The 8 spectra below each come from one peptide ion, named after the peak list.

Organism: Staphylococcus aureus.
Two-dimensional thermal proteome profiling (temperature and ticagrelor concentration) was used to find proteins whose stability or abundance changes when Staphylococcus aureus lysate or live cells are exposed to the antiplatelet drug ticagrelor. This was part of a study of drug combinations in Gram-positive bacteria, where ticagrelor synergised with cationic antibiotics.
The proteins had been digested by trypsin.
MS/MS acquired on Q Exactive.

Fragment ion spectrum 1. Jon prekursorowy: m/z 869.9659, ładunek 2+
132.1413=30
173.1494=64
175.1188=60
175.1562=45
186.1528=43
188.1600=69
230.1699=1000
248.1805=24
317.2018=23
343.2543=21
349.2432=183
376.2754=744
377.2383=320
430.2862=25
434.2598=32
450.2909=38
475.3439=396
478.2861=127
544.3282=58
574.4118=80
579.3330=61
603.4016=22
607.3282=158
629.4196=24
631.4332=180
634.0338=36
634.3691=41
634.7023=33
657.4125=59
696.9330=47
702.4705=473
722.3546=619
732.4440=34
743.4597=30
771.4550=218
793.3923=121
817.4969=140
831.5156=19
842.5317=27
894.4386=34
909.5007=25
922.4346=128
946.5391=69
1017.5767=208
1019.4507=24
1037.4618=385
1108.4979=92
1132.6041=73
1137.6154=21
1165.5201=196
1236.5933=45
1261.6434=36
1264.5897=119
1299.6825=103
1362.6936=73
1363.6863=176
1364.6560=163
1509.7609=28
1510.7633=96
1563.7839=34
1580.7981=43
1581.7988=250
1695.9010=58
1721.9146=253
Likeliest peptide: [TMT6plex]-FTEDAEDAGVVK[TMT6plex] (99%)
Modified residues: a TMT 6/10/11-plex tag on the N-terminus and a TMT 6/10/11-plex tag on K12; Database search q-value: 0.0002
Fragment ions:
132.1413=30 = unknown
173.1494=64 = unknown
175.1188=60 = unknown
175.1562=45 = unknown
186.1528=43 = unknown
188.1600=69 = unknown
230.1699=1000 = whole tag
248.1805=24 = unknown
317.2018=23 = unknown
343.2543=21 = unknown
349.2432=183 = a1
376.2754=744 = y1
377.2383=320 = b1
430.2862=25 = unknown
434.2598=32 = unknown
450.2909=38 = a2
475.3439=396 = y2
478.2861=127 = b2
544.3282=58 = unknown
574.4118=80 = y3
579.3330=61 = a3
603.4016=22 = unknown
607.3282=158 = b3
629.4196=24 = unknown
631.4332=180 = y4
634.0338=36 = unknown
634.3691=41 = unknown
634.7023=33 = unknown
657.4125=59 = unknown
696.9330=47 = unknown
702.4705=473 = y5
722.3546=619 = b4
732.4440=34 = unknown
743.4597=30 = unknown
771.4550=218 = unknown
793.3923=121 = b5
817.4969=140 = y6
831.5156=19 = unknown
842.5317=27 = unknown
894.4386=34 = a6
909.5007=25 = unknown
922.4346=128 = b6
946.5391=69 = y7
1017.5767=208 = y8
1019.4507=24 = b7-H2O
1037.4618=385 = b7
1108.4979=92 = b8
1132.6041=73 = y9
1137.6154=21 = unknown
1165.5201=196 = b9
1236.5933=45 = a10
1261.6434=36 = y10
1264.5897=119 = b10
1299.6825=103 = unknown
1362.6936=73 = y11
1363.6863=176 = unknown
1364.6560=163 = unknown
1509.7609=28 = unknown
1510.7633=96 = unknown
1563.7839=34 = unknown
1580.7981=43 = unknown
1581.7988=250 = unknown
1695.9010=58 = unknown
1721.9146=253 = unknown

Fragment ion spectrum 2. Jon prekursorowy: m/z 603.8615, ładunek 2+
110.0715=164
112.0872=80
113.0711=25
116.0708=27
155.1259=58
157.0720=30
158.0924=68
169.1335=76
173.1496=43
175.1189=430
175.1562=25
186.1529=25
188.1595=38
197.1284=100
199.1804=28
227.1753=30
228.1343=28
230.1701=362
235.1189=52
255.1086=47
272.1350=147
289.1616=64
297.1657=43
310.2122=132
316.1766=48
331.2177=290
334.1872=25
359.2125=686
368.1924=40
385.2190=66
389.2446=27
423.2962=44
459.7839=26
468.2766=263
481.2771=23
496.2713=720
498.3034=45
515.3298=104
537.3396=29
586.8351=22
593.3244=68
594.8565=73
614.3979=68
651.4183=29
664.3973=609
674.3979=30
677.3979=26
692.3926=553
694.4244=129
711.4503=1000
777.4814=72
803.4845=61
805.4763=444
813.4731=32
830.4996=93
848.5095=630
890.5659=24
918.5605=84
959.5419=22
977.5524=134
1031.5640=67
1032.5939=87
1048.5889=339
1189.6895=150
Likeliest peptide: [TMT6plex]-EHPVLLNR (99%)
Modified residues: a TMT 6/10/11-plex tag on the N-terminus; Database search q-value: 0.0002
Fragment ions:
110.0715=164 = Imm-H
112.0872=80 = Imm-R-NH3
113.0711=25 = unknown
116.0708=27 = unknown
155.1259=58 = unknown
157.0720=30 = unknown
158.0924=68 = y1-NH3
169.1335=76 = PV-CO internal
173.1496=43 = unknown
175.1189=430 = y1
175.1562=25 = unknown
186.1529=25 = unknown
188.1595=38 = unknown
197.1284=100 = PV internal
199.1804=28 = LL-CO internal
227.1753=30 = LL internal
228.1343=28 = LN internal
230.1701=362 = whole tag
235.1189=52 = HP internal
255.1086=47 = unknown
272.1350=147 = y2-NH3
289.1616=64 = y2
297.1657=43 = unknown
310.2122=132 = PVL internal
316.1766=48 = unknown
331.2177=290 = a1
334.1872=25 = HPV internal
359.2125=686 = b1
368.1924=40 = unknown
385.2190=66 = y3-NH3
389.2446=27 = unknown
423.2962=44 = PVLL internal
459.7839=26 = b6++
468.2766=263 = a2
481.2771=23 = unknown
496.2713=720 = b2
498.3034=45 = y4-NH3
515.3298=104 = y4
537.3396=29 = PVLLN internal
586.8351=22 = unknown
593.3244=68 = b3
594.8565=73 = precursor-H2O++
614.3979=68 = y5
651.4183=29 = unknown
664.3973=609 = a4
674.3979=30 = unknown
677.3979=26 = unknown
692.3926=553 = b4
694.4244=129 = y6-NH3
711.4503=1000 = y6
777.4814=72 = a5
803.4845=61 = unknown
805.4763=444 = b5
813.4731=32 = unknown
830.4996=93 = unknown
848.5095=630 = y7
890.5659=24 = a6
918.5605=84 = b6
959.5419=22 = unknown
977.5524=134 = unknown
1031.5640=67 = unknown
1032.5939=87 = b7
1048.5889=339 = unknown
1189.6895=150 = unknown

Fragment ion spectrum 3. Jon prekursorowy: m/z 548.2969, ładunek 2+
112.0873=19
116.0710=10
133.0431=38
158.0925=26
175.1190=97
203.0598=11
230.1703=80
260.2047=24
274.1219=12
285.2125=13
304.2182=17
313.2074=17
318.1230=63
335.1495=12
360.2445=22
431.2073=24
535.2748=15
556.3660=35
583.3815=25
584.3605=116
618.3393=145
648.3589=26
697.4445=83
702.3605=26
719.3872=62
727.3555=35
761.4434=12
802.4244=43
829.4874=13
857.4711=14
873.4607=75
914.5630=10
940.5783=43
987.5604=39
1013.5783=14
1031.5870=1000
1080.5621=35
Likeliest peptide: [TMT6plex]-M[Oxidation]TGILC[Carbamidomethyl]R (99%)
Modified residues: a TMT 6/10/11-plex tag on the N-terminus, oxidation on M1 and carbamidomethylation on C6; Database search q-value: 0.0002; From protein: Serine--tRNA ligase (serS, P61083)
Fragment ions:
112.0873=19 = Imm-R-NH3
116.0710=10 = unknown
133.0431=38 = Imm-C(cam)
158.0925=26 = y1-NH3
175.1190=97 = y1
203.0598=11 = unknown
230.1703=80 = whole tag
260.2047=24 = unknown
274.1219=12 = unknown
285.2125=13 = unknown
304.2182=17 = unknown
313.2074=17 = unknown
318.1230=63 = y2-NH3
335.1495=12 = y2
360.2445=22 = unknown
431.2073=24 = y3-NH3
535.2748=15 = b3
556.3660=35 = unknown
583.3815=25 = unknown
584.3605=116 = b4-CH4SO
618.3393=145 = y5
648.3589=26 = b4
697.4445=83 = b5-CH4SO
702.3605=26 = y6-NH3
719.3872=62 = y6
727.3555=35 = unknown
761.4434=12 = b5
802.4244=43 = unknown
829.4874=13 = unknown
857.4711=14 = b6-CH4SO
873.4607=75 = unknown
914.5630=10 = unknown
940.5783=43 = unknown
987.5604=39 = unknown
1013.5783=14 = unknown
1031.5870=1000 = unknown
1080.5621=35 = unknown

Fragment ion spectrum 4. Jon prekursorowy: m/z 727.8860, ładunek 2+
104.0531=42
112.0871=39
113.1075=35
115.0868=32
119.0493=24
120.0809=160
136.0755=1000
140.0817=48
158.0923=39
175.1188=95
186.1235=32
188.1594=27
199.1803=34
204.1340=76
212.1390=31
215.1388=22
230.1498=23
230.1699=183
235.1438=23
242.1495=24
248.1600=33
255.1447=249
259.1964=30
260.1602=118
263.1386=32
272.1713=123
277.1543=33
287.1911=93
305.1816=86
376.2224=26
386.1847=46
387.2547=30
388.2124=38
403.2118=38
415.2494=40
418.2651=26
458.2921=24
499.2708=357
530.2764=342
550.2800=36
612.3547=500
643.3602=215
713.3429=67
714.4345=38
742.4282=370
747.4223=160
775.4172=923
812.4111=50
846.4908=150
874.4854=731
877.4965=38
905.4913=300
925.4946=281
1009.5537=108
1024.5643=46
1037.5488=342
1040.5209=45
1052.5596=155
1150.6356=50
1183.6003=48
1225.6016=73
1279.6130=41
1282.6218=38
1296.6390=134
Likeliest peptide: [TMT6plex]-GQDLVYFMPR (99%)
Modified residues: a TMT 6/10/11-plex tag on the N-terminus; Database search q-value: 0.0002; From protein: Bacilliredoxin SAV1428 (SAV1428, Q99U60)
Fragment ions:
104.0531=42 = Imm-M
112.0871=39 = Imm-R-NH3
113.1075=35 = unknown
115.0868=32 = unknown
119.0493=24 = unknown
120.0809=160 = Imm-F
136.0755=1000 = Imm-Y
140.0817=48 = unknown
158.0923=39 = y1-NH3
175.1188=95 = y1
186.1235=32 = unknown
188.1594=27 = unknown
199.1803=34 = unknown
204.1340=76 = unknown
212.1390=31 = unknown
215.1388=22 = unknown
230.1498=23 = unknown
230.1699=183 = whole tag
235.1438=23 = VY-CO internal
242.1495=24 = unknown
248.1600=33 = unknown
255.1447=249 = y2-NH3
259.1964=30 = a1
260.1602=118 = unknown
263.1386=32 = VY internal
272.1713=123 = y2
277.1543=33 = unknown
287.1911=93 = b1
305.1816=86 = unknown
376.2224=26 = LVY internal
386.1847=46 = y3-NH3
387.2547=30 = a2
388.2124=38 = unknown
403.2118=38 = y3
415.2494=40 = b2
418.2651=26 = unknown
458.2921=24 = unknown
499.2708=357 = unknown
530.2764=342 = b3
550.2800=36 = y4
612.3547=500 = unknown
643.3602=215 = b4
713.3429=67 = y5
714.4345=38 = a5
742.4282=370 = b5
747.4223=160 = unknown
775.4172=923 = unknown
812.4111=50 = y6
846.4908=150 = unknown
874.4854=731 = unknown
877.4965=38 = a6
905.4913=300 = b6
925.4946=281 = y7
1009.5537=108 = unknown
1024.5643=46 = a7
1037.5488=342 = unknown
1040.5209=45 = y8
1052.5596=155 = b7
1150.6356=50 = unknown
1183.6003=48 = b8
1225.6016=73 = unknown
1279.6130=41 = unknown
1282.6218=38 = unknown
1296.6390=134 = unknown

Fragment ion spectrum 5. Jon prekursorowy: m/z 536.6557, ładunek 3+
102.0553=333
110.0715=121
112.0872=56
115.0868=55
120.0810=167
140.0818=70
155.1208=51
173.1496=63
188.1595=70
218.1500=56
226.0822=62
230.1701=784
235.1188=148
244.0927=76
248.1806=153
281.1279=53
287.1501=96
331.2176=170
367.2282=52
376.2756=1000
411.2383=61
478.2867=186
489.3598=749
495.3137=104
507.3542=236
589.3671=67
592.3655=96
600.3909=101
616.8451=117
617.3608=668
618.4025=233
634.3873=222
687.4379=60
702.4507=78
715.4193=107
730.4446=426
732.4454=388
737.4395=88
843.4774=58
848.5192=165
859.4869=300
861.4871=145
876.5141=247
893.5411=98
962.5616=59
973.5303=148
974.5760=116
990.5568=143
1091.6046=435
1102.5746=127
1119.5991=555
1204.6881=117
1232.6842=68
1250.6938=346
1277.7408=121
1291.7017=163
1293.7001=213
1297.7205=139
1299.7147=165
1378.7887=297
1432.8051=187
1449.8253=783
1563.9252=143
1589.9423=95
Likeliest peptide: [TMT6plex]-TFRLENELK[TMT6plex] (99%)
Modified residues: a TMT 6/10/11-plex tag on the N-terminus and a TMT 6/10/11-plex tag on K9; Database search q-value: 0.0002
Fragment ions:
102.0553=333 = Imm-E
110.0715=121 = unknown
112.0872=56 = Imm-R-NH3
115.0868=55 = unknown
120.0810=167 = Imm-F
140.0818=70 = unknown
155.1208=51 = unknown
173.1496=63 = unknown
188.1595=70 = unknown
218.1500=56 = unknown
226.0822=62 = EN-H2O internal
230.1701=784 = whole tag
235.1188=148 = unknown
244.0927=76 = EN internal
248.1806=153 = unknown
281.1279=53 = unknown
287.1501=96 = unknown
331.2176=170 = b1
367.2282=52 = unknown
376.2756=1000 = y1
411.2383=61 = unknown
478.2867=186 = b2
489.3598=749 = y2
495.3137=104 = unknown
507.3542=236 = unknown
589.3671=67 = unknown
592.3655=96 = unknown
600.3909=101 = y3-H2O
616.8451=117 = b8++
617.3608=668 = b3-NH3
618.4025=233 = y3
634.3873=222 = b3
687.4379=60 = unknown
702.4507=78 = unknown
715.4193=107 = y4-NH3
730.4446=426 = b4-NH3
732.4454=388 = y4
737.4395=88 = unknown
843.4774=58 = y5-H2O
848.5192=165 = a5
859.4869=300 = b5-NH3
861.4871=145 = y5
876.5141=247 = b5
893.5411=98 = unknown
962.5616=59 = a6
973.5303=148 = b6-NH3
974.5760=116 = y6
990.5568=143 = b6
1091.6046=435 = a7
1102.5746=127 = b7-NH3
1119.5991=555 = b7
1204.6881=117 = a8
1232.6842=68 = b8
1250.6938=346 = unknown
1277.7408=121 = y8
1291.7017=163 = unknown
1293.7001=213 = unknown
1297.7205=139 = unknown
1299.7147=165 = unknown
1378.7887=297 = unknown
1432.8051=187 = unknown
1449.8253=783 = unknown
1563.9252=143 = unknown
1589.9423=95 = unknown

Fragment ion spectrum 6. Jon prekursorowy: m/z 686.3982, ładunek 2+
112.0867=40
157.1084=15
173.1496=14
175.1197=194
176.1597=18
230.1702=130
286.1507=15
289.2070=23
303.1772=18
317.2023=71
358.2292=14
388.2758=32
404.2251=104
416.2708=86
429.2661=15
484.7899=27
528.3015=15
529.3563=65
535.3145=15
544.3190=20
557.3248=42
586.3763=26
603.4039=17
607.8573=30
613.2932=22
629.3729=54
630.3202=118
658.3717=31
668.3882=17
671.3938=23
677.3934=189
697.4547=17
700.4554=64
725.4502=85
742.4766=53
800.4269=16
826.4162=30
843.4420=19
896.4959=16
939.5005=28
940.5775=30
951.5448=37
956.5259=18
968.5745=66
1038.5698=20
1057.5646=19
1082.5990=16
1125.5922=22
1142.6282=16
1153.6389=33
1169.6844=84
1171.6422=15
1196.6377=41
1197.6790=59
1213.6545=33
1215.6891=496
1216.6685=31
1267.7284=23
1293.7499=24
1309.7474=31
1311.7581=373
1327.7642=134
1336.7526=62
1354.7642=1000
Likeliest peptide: [TMT6plex]-SVIGRPETQR (99%)
Modified residues: a TMT 6/10/11-plex tag on the N-terminus; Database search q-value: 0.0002; From protein: Large ribosomal subunit protein uL30 (rpmD, P0A0F9)
Fragment ions:
112.0867=40 = Imm-R-NH3
157.1084=15 = y1-H2O
173.1496=14 = unknown
175.1197=194 = y1
176.1597=18 = unknown
230.1702=130 = whole tag
286.1507=15 = y2-NH3
289.2070=23 = a1
303.1772=18 = y2
317.2023=71 = b1
358.2292=14 = unknown
388.2758=32 = a2
404.2251=104 = y3
416.2708=86 = b2
429.2661=15 = unknown
484.7899=27 = b7++
528.3015=15 = y9++
529.3563=65 = b3
535.3145=15 = b8++
544.3190=20 = unknown
557.3248=42 = unknown
586.3763=26 = b4
603.4039=17 = unknown
607.8573=30 = unknown
613.2932=22 = y5-NH3
629.3729=54 = unknown
630.3202=118 = y5
658.3717=31 = unknown
668.3882=17 = unknown
671.3938=23 = unknown
677.3934=189 = precursor-H2O++
697.4547=17 = unknown
700.4554=64 = unknown
725.4502=85 = b5-NH3
742.4766=53 = b5
800.4269=16 = unknown
826.4162=30 = y7-NH3
843.4420=19 = y7
896.4959=16 = unknown
939.5005=28 = y8-NH3
940.5775=30 = a7
951.5448=37 = b7-NH3
956.5259=18 = y8
968.5745=66 = b7
1038.5698=20 = y9-NH3
1057.5646=19 = unknown
1082.5990=16 = unknown
1125.5922=22 = unknown
1142.6282=16 = unknown
1153.6389=33 = unknown
1169.6844=84 = a9
1171.6422=15 = unknown
1196.6377=41 = unknown
1197.6790=59 = b9
1213.6545=33 = unknown
1215.6891=496 = unknown
1216.6685=31 = unknown
1267.7284=23 = unknown
1293.7499=24 = unknown
1309.7474=31 = unknown
1311.7581=373 = unknown
1327.7642=134 = unknown
1336.7526=62 = unknown
1354.7642=1000 = unknown

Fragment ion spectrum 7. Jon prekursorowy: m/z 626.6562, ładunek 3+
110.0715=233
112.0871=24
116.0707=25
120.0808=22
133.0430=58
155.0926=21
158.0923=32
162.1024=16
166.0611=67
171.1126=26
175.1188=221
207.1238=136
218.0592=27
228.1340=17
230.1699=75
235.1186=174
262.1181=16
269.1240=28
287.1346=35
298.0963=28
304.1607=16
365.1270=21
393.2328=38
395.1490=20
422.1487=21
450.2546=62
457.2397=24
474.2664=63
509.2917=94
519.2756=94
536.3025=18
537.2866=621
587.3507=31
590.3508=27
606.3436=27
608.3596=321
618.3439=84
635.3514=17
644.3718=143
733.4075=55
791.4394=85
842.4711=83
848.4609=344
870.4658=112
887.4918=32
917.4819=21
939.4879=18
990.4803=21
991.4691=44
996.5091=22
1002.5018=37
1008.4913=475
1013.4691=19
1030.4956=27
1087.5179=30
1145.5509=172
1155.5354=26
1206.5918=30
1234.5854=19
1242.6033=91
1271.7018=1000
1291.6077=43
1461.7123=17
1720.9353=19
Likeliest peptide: [TMT6plex]-YGSVPHC[Carbamidomethyl]GFGLGLER (99%)
Modified residues: a TMT 6/10/11-plex tag on the N-terminus and carbamidomethylation on C7; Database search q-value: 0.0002; From protein: Asparagine--tRNA ligase (asnS, P67571)
Fragment ions:
110.0715=233 = Imm-H
112.0871=24 = Imm-R-NH3
116.0707=25 = unknown
120.0808=22 = Imm-F
133.0430=58 = Imm-C(cam)
155.0926=21 = unknown
158.0923=32 = y1-NH3
162.1024=16 = unknown
166.0611=67 = unknown
171.1126=26 = GL internal
175.1188=221 = y1
207.1238=136 = PH-CO internal
218.0592=27 = C[Carbamidomethyl]G internal
228.1340=17 = GLG internal
230.1699=75 = whole tag
235.1186=174 = PH internal
262.1181=16 = GFG internal
269.1240=28 = unknown
287.1346=35 = y2-NH3
298.0963=28 = HC[Carbamidomethyl] internal
304.1607=16 = y2
365.1270=21 = C[Carbamidomethyl]GF internal
393.2328=38 = b1
395.1490=20 = PHC[Carbamidomethyl] internal
422.1487=21 = C[Carbamidomethyl]GFG internal
450.2546=62 = b2
457.2397=24 = y4-NH3
474.2664=63 = y4
509.2917=94 = a3
519.2756=94 = b3-H2O
536.3025=18 = unknown
537.2866=621 = b3
587.3507=31 = y5
590.3508=27 = unknown
606.3436=27 = unknown
608.3596=321 = unknown
618.3439=84 = b4-H2O
635.3514=17 = unknown
644.3718=143 = y6
733.4075=55 = b5
791.4394=85 = y7
842.4711=83 = a6
848.4609=344 = y8
870.4658=112 = b6
887.4918=32 = unknown
917.4819=21 = unknown
939.4879=18 = unknown
990.4803=21 = y9-H2O
991.4691=44 = y9-NH3
996.5091=22 = unknown
1002.5018=37 = a7
1008.4913=475 = y9
1013.4691=19 = unknown
1030.4956=27 = b7
1087.5179=30 = b8
1145.5509=172 = y10
1155.5354=26 = unknown
1206.5918=30 = a9
1234.5854=19 = b9
1242.6033=91 = y11
1271.7018=1000 = unknown
1291.6077=43 = b10
1461.7123=17 = b12
1720.9353=19 = unknown

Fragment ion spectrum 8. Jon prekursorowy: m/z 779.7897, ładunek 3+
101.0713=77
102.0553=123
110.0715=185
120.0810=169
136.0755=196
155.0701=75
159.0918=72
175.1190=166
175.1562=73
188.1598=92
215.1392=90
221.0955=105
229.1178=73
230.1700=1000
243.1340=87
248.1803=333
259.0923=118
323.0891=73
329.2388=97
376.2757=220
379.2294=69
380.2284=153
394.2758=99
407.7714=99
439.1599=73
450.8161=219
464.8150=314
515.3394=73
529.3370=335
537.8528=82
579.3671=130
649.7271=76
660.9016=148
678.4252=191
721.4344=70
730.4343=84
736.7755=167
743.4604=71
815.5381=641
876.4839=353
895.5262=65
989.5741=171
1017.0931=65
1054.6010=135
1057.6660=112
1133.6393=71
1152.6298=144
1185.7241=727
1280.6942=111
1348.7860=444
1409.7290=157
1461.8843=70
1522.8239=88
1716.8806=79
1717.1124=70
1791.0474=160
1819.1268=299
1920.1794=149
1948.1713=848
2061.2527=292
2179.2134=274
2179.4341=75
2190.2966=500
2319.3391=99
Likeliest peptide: [TMT6plex]-VK[TMT6plex]EIEQYIK[TMT6plex]ELEE (99%)
Modified residues: a TMT 6/10/11-plex tag on the N-terminus, a TMT 6/10/11-plex tag on K2 and a TMT 6/10/11-plex tag on K9; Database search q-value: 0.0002; From protein: Cytosolic protein (ACR79_05930, A0A2C9TLF3)
Fragment ions:
101.0713=77 = Imm-Q
102.0553=123 = Imm-E
110.0715=185 = unknown
120.0810=169 = unknown
136.0755=196 = Imm-Y
155.0701=75 = unknown
159.0918=72 = unknown
175.1190=166 = unknown
175.1562=73 = unknown
188.1598=92 = unknown
215.1392=90 = EI-CO internal
221.0955=105 = unknown
229.1178=73 = unknown
230.1700=1000 = whole tag
243.1340=87 = EI internal
248.1803=333 = unknown
259.0923=118 = y2-H2O
323.0891=73 = unknown
329.2388=97 = b1
376.2757=220 = unknown
379.2294=69 = unknown
380.2284=153 = unknown
394.2758=99 = unknown
407.7714=99 = unknown
439.1599=73 = unknown
450.8161=219 = unknown
464.8150=314 = b4++
515.3394=73 = unknown
529.3370=335 = b5++
537.8528=82 = unknown
579.3671=130 = unknown
649.7271=76 = unknown
660.9016=148 = unknown
678.4252=191 = unknown
721.4344=70 = unknown
730.4343=84 = unknown
736.7755=167 = unknown
743.4604=71 = unknown
815.5381=641 = b3
876.4839=353 = y5
895.5262=65 = unknown
989.5741=171 = y6
1017.0931=65 = unknown
1054.6010=135 = unknown
1057.6660=112 = b5
1133.6393=71 = unknown
1152.6298=144 = y7
1185.7241=727 = b6
1280.6942=111 = y8
1348.7860=444 = b7
1409.7290=157 = y9
1461.8843=70 = unknown
1522.8239=88 = y10
1716.8806=79 = unknown
1717.1124=70 = unknown
1791.0474=160 = unknown
1819.1268=299 = b9
1920.1794=149 = a10
1948.1713=848 = b10
2061.2527=292 = b11
2179.2134=274 = unknown
2179.4341=75 = unknown
2190.2966=500 = b12
2319.3391=99 = unknown